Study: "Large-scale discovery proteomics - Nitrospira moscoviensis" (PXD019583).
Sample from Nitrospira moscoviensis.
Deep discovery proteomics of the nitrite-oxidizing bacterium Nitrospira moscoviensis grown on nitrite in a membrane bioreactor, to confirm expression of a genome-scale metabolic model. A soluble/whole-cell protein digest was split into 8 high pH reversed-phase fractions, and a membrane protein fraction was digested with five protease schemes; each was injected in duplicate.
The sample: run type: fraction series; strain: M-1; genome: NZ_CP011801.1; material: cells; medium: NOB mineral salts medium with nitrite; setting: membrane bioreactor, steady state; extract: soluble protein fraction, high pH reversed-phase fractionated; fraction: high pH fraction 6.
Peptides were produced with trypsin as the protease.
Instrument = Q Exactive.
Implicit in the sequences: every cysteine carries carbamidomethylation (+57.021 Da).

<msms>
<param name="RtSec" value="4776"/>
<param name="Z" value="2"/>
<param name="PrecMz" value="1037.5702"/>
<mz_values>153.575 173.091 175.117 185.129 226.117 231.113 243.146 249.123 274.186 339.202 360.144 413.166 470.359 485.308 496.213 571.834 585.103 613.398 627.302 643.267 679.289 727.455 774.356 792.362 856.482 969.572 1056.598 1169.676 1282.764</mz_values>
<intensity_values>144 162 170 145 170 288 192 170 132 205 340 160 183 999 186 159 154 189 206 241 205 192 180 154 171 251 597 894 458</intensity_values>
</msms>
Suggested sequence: FTEETALILSLENKPGALK
Confidence in the match: 0.99
Molecular formula: C94H156N22O30
Calculated monoisotopic mass: 2073.1358 Da
Error: -4.8 ppm
Bonds covered: 10 of 18
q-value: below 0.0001
From protein: ACT domain-containing protein (NITMOv2_2302, A0A0K2GCP3)
Residues: 67-85
Neutral mass: 2073.126 Da
Ions assigned:
y5	485.308
y6	613.398
y7	727.455
y8	856.482
y9	969.572
y10	1056.598
y11	1169.676
y12	1282.764
b2	249.123
b6	679.289
b7	792.362
b2-H2O	231.113
b7-H2O	774.356
int. TA	173.091
int. AL	185.129
int. PGA	226.117
int. NK	243.146
int. PGAL	339.202